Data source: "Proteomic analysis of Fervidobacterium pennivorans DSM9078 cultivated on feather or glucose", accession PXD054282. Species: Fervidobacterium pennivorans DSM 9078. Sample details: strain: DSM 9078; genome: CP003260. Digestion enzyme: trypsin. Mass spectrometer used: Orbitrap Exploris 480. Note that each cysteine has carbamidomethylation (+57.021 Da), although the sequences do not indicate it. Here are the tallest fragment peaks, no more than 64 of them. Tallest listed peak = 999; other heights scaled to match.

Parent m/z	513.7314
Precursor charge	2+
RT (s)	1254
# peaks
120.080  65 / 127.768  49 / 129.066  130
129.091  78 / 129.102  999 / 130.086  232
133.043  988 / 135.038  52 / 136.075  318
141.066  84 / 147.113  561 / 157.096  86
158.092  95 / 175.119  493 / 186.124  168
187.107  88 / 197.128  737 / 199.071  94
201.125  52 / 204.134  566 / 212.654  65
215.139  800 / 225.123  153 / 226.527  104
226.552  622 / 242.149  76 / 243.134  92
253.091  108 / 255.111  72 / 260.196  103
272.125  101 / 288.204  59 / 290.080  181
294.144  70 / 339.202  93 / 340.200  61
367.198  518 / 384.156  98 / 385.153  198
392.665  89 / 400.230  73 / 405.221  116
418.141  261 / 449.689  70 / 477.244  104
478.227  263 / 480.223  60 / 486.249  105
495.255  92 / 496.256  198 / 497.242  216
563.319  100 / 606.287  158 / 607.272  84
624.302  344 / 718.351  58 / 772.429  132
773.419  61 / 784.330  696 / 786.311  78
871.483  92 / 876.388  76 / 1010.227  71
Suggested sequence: ELCEQYGK, almost certain, 99%
PTMs: only the fixed ones | Precursor mass error: -0.5 ppm | Share of listed intensity explained: 61% | Bonds covered: 6 of 7 | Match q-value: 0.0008 | Protein match: N-acetyl-beta-hexosaminidase (Ferpe_0259, H9UA62) | Organism: Fervidobacterium pennivorans | Measured neutral mass: 1025.448 Da | Order not fixed by the main ion series: E1-L2
Assignments: 129.102 y_1-H2O, 130.086 y_1-NH3, 133.043 immonium C(cam), 136.075 immonium Y, 147.113 y_1, 186.124 y_2-H2O, 187.107 y_2-NH3, 204.134 y_2, 215.139 a_2, 225.123 b_2-H2O, 243.134 b_2, 290.080 int. CE, 367.198 y_3, 384.156 y_6-NH3++, 385.153 b_3-H2O, 392.665 y_6++, 418.141 int. CEQ, 477.244 y_4-H2O, 478.227 y_4-NH3, 495.255 y_4, 606.287 y_5-H2O, 607.272 y_5-NH3, 624.302 y_5, 784.330 y_6